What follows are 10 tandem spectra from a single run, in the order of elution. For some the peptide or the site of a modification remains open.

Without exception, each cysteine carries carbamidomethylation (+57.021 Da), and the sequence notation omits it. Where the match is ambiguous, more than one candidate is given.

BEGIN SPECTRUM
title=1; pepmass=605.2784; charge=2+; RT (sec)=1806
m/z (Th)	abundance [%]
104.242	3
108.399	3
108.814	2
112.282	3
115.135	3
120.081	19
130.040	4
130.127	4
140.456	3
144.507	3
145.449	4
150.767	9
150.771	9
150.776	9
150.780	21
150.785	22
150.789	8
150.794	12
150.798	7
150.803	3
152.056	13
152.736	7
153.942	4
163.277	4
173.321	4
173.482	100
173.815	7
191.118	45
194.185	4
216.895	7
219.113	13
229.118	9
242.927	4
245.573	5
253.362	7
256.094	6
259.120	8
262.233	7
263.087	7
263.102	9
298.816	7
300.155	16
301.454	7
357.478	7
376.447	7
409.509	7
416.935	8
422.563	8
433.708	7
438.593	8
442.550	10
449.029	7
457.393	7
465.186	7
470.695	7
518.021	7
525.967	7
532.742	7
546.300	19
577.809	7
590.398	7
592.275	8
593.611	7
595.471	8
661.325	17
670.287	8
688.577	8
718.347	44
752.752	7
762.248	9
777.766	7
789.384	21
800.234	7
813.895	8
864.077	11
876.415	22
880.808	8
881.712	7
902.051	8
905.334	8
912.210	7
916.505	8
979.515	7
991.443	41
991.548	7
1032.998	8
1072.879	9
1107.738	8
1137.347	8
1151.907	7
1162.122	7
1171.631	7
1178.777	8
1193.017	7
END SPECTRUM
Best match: no peptide assigned

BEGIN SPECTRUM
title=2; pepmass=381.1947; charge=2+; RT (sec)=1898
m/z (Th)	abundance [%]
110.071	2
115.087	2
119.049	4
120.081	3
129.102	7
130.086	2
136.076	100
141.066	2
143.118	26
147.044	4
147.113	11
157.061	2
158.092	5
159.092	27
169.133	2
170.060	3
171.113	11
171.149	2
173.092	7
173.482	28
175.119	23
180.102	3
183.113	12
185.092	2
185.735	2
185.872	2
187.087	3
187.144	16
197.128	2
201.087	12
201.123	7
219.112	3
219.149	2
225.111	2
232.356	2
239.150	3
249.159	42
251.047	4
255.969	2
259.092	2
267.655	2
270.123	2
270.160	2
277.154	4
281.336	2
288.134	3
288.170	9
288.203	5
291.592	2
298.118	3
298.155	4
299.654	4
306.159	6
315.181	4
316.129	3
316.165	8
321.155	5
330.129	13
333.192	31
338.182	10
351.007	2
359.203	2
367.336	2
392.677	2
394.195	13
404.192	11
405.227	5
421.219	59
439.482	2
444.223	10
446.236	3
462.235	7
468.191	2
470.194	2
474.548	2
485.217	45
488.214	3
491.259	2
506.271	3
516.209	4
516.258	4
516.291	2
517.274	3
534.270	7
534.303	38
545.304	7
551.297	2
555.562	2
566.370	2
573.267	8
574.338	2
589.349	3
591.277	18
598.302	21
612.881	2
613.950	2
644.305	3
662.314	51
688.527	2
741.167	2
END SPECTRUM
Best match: no reliable match

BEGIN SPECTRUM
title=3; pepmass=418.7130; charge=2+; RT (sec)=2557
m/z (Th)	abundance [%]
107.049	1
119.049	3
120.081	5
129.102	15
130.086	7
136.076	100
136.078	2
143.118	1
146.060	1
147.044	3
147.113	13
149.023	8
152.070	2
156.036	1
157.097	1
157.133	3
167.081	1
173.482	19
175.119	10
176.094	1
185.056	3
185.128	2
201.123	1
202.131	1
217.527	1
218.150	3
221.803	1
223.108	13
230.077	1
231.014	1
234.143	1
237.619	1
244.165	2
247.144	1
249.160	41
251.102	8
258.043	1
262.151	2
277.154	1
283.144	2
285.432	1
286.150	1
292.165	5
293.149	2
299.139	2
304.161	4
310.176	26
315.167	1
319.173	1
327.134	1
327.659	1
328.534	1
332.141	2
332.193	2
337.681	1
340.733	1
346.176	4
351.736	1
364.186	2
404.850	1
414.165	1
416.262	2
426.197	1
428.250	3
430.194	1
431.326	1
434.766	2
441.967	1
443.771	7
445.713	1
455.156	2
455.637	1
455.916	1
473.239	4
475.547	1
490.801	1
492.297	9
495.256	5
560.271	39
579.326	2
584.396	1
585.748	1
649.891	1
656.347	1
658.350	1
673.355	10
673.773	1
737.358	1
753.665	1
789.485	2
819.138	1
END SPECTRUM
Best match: not identified

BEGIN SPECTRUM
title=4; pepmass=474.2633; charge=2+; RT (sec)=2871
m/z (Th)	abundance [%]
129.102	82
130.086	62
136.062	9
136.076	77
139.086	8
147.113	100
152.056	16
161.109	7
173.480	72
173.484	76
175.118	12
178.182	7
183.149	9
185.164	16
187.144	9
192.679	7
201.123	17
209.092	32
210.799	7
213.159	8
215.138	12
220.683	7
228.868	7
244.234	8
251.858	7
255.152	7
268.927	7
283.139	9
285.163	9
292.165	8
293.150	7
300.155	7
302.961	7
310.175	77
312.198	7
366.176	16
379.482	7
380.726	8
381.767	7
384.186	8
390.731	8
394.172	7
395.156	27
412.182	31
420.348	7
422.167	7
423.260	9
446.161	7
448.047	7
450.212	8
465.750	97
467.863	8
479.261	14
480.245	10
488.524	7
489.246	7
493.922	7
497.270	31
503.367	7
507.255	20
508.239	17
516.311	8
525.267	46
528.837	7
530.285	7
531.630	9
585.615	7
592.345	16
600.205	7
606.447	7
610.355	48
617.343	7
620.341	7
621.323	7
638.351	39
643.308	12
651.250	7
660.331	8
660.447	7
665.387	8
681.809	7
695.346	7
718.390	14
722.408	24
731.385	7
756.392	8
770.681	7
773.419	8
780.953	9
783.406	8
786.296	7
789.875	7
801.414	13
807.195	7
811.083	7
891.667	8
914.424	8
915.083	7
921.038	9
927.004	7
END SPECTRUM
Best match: unknown

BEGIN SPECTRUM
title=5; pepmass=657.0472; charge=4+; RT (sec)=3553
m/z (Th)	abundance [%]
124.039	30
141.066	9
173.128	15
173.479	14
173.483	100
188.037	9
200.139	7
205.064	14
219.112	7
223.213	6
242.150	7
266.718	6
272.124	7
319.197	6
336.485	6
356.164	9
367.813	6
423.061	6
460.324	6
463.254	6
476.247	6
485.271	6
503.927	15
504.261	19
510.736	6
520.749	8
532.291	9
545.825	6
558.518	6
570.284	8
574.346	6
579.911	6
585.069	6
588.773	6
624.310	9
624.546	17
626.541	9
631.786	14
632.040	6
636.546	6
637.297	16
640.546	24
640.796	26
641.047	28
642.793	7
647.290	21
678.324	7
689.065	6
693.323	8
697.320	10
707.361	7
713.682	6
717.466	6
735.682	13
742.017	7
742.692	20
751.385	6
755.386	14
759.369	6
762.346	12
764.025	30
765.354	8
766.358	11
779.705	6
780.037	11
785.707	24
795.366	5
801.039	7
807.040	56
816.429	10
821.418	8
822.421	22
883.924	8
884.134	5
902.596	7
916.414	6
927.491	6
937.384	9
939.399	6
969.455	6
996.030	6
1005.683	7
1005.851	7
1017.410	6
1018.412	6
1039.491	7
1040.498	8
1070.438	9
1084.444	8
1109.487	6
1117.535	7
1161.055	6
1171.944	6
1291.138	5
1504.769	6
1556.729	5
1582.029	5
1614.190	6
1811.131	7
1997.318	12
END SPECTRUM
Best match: not identified
A peptide near this m/z would explain some peaks: GDVAM[+15.9949]AICSAATK, charge 2, m/z 655.81; its peaks: 272.124 (b(3)), 319.197 (y(3)), 637.297 (y(6)), 821.418 (y(8)), 1039.491 (y(10))

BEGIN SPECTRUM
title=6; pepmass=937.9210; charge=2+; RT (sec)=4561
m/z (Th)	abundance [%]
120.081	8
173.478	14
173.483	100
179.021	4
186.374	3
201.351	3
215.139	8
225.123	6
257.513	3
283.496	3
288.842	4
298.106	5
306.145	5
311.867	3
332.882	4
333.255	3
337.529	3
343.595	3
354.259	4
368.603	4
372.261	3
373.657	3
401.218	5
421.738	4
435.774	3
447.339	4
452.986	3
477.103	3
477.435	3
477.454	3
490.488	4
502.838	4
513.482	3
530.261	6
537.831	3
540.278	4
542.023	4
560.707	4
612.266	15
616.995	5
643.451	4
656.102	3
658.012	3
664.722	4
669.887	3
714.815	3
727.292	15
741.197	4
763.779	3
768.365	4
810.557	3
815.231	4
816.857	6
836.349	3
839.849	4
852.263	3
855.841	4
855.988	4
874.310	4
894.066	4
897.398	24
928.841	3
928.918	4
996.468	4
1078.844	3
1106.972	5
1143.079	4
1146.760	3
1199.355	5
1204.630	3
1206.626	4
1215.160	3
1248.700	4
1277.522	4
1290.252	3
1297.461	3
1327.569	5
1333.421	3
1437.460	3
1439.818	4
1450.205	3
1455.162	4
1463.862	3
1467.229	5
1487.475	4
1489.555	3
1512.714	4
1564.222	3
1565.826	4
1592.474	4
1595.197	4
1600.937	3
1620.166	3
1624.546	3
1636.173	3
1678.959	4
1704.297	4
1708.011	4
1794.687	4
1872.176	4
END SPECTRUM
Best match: unidentified

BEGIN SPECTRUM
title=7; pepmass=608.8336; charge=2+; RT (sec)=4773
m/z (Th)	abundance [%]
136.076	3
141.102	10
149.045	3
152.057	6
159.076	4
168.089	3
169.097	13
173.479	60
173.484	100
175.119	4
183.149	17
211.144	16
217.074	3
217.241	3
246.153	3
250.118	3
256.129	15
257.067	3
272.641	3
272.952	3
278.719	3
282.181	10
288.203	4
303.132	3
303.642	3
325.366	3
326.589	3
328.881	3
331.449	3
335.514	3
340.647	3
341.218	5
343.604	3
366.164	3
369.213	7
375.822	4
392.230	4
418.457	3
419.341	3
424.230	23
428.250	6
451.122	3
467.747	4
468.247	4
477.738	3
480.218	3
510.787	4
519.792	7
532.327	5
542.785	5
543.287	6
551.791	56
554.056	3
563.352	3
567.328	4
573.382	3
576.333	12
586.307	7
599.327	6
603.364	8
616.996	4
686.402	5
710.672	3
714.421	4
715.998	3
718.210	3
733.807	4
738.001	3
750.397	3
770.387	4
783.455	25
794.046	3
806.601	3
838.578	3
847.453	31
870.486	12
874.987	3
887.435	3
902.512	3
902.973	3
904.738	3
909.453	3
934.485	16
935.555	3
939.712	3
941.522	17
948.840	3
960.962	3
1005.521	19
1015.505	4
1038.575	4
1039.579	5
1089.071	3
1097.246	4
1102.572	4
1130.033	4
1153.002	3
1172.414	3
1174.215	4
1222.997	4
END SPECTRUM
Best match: unknown
A peptide near this m/z would explain some peaks: LPASPM[+15.9949]AIMLR, charge 2, m/z 608.33; its peaks: 175.119 (y(1)), 211.144 (b(2)), 282.181 (b(3)), 288.203 (y(2)), 369.213 (b(4)), 532.327 (y(4)), 603.364 (y(5)), 750.397 (y(6)), 847.453 (y(7)), 934.485 (y(8)), 1005.521 (y(9)), 1102.572 (y(10))

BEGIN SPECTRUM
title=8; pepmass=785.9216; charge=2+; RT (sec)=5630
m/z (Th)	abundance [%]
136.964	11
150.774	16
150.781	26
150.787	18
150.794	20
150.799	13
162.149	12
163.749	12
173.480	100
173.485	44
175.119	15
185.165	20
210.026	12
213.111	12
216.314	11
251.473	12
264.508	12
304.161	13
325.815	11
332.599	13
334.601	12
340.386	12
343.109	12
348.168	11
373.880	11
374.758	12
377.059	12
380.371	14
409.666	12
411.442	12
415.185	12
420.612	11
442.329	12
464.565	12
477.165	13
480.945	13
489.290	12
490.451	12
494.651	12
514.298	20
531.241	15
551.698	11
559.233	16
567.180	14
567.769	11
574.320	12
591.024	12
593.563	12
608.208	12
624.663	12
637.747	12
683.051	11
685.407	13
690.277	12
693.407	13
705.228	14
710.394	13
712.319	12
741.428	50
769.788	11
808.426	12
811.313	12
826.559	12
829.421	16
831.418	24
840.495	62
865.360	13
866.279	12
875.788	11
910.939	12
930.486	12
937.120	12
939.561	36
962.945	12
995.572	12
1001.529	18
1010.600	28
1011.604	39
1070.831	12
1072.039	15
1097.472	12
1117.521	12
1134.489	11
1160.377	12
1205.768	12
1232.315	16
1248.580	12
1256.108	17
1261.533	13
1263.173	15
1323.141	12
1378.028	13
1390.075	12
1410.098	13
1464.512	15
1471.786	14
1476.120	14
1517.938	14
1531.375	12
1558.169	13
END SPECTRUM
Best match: unassigned
A peptide near this m/z would explain some peaks: TDDNLAVVGGLPLER, charge 2, m/z 784.92; its peaks: 175.119 (y(1)), 304.161 (y(2)), 514.298 (y(4)), 559.233 (b(5)), 741.428 (y(7)), 840.495 (y(8)), 939.561 (y(9)), 1010.600 (y(10))

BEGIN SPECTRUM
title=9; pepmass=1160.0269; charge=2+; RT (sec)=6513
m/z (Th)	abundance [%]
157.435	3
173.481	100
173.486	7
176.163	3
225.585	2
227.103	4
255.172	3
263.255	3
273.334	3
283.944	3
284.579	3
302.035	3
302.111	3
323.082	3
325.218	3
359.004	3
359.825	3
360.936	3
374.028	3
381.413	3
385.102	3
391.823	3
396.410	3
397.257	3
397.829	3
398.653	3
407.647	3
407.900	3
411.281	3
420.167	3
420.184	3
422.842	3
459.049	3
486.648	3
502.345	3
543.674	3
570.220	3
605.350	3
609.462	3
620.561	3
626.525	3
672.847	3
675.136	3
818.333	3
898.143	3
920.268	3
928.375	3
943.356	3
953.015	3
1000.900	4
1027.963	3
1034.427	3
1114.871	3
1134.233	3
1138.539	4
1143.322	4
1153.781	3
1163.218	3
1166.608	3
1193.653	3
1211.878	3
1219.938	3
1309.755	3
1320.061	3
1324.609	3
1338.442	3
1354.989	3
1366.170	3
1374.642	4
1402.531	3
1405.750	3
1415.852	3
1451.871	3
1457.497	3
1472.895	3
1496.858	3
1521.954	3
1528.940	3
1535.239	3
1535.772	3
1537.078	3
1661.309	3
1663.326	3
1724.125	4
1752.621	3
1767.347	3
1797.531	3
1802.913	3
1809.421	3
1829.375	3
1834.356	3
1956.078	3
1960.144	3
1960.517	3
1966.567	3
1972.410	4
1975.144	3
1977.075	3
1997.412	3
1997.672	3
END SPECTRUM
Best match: EYIDPEFTWSNFSVEEQAK
Chance of being right: 60%
Close rivals: none
Peak identities: 1138.539 (y(10)), 1324.609 (y(11))

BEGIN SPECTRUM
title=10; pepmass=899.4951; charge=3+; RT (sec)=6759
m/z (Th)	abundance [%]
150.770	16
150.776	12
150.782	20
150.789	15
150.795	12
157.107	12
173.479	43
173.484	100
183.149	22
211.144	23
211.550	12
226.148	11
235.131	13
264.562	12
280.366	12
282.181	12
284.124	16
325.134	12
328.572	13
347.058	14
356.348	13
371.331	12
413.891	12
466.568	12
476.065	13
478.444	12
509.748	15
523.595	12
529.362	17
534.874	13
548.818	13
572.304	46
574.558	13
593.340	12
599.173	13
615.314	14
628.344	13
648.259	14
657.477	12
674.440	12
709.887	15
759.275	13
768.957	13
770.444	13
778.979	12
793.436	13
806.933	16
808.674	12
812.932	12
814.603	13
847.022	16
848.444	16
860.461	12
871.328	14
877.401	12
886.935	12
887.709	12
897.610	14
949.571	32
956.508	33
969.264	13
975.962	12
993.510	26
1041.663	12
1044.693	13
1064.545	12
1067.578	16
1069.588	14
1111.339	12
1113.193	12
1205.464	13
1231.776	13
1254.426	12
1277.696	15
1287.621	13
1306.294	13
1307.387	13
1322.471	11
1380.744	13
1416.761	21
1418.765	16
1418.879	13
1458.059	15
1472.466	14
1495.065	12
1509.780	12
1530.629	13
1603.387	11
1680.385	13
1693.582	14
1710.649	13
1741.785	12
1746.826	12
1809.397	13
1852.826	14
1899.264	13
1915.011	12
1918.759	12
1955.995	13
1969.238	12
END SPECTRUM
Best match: no reliable match
A peptide near this m/z would explain some peaks: LALALGDEVGQPLPLAAASNAQYIAAR, charge 3, m/z 898.49; its peaks: 593.340 (y(5)), 993.510 (y(9)), 1064.545 (y(10)), 1067.578 (b(11)), 1416.761 (y(14))

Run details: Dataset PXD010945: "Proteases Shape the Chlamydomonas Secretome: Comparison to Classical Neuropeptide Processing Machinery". Organism of origin: Chlamydomonas reinhardtii. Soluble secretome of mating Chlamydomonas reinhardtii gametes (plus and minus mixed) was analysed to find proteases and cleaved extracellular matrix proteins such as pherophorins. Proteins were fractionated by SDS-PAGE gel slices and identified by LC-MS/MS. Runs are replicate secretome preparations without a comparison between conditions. Sample details: material: soluble secretome of mating gametes; extract: SDS-PAGE gel slice, tryptic digest. The proteins were cleaved with trypsin. Instrument: Orbitrap Fusion, HCD.